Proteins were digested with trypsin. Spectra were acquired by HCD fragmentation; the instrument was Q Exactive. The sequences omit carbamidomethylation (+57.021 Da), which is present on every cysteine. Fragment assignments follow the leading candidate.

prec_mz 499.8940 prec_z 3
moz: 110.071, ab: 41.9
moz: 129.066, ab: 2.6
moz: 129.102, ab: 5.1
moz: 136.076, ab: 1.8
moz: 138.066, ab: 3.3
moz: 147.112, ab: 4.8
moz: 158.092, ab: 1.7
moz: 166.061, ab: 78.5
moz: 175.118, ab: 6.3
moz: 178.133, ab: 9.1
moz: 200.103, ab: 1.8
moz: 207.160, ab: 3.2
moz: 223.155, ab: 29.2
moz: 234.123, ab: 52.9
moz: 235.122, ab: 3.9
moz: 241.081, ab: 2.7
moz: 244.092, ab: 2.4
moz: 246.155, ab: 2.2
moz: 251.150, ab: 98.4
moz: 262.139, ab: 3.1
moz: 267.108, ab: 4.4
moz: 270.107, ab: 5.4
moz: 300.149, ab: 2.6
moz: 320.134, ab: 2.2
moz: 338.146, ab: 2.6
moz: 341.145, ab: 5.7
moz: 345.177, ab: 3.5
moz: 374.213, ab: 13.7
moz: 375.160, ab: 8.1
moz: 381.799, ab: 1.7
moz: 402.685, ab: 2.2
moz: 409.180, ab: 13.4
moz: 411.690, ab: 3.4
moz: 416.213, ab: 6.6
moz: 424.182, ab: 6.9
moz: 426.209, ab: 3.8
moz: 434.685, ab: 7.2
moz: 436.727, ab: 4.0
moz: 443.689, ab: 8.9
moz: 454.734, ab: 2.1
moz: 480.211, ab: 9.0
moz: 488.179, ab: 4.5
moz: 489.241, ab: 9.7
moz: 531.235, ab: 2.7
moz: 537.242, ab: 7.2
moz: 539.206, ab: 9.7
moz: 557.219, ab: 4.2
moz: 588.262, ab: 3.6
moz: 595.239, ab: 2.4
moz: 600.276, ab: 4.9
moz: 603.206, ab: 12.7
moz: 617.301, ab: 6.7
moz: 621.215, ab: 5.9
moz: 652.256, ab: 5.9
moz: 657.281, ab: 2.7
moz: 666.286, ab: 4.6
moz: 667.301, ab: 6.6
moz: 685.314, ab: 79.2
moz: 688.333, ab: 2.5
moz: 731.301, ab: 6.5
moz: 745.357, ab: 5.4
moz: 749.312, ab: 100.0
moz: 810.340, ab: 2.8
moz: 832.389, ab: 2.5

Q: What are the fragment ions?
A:
  110.071 imm(H)
  158.092 y(1)-NH3
  175.118 y(1)
  246.155 y(2)
  267.108 b(2)
  320.134 b(3)-H2O
  338.146 b(3)
  374.213 y(4)
  409.180 b(4)
  489.241 y(5)
  537.242 b(5)
  600.276 y(6)-NH3
  617.301 y(6)
  666.286 b(6)
  688.333 y(7)
  745.357 y(8)
  810.340 b(8)
  832.389 y(9)

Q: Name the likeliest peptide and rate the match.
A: HEAAQESGAQN[Deamidated]GAAR [0.99]

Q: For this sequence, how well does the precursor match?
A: Error in ppm: -0.2 (calculated m/z 499.8941).

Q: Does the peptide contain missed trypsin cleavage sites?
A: No missed cleavages.